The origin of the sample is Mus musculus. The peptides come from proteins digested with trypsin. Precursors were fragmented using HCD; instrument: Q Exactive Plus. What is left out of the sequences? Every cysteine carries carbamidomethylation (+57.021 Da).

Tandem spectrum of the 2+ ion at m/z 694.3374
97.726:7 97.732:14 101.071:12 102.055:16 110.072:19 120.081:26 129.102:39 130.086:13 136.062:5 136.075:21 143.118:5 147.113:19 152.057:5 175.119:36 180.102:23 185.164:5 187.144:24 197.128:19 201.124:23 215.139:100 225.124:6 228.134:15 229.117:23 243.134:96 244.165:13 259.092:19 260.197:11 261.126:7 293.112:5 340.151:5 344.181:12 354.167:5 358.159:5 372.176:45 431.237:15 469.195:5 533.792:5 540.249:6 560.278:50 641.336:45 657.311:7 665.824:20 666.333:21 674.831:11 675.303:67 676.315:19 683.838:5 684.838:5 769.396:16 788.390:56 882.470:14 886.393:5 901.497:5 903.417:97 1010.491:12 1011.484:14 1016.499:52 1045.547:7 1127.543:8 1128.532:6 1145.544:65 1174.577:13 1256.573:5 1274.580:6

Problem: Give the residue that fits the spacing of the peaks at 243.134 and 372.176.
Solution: Subtraction gives 129.042, which matches the residue mass of glutamate (E) (129.043).

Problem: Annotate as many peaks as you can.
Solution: Imm-Q (101.071); Imm-E (102.055); y1 (175.119); int LD-CO (201.124); a2 (215.139); b2-H2O (225.124); int LD (229.117); b2 (243.134); int EE (259.092); int ELD-H2O (340.151); a3 (344.181); b3-H2O (354.167); int ELD (358.159); b3 (372.176); y3 (431.237); y4 (560.278); y5 (675.303); y6 (788.390); y7-NH3 (886.393); y7 (903.417); y8 (1016.499); y9 (1145.544); y10-H2O (1256.573); y10 (1274.580)

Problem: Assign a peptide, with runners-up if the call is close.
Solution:
#1 LEELDLDEQQR (confidence 0.99)

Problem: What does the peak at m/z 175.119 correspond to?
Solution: The signal at m/z 175.119 corresponds to y1, namely the last residue (R), charge 1+.

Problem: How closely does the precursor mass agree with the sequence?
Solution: The mass error is -1.8 ppm, as the calculated m/z is 694.3386.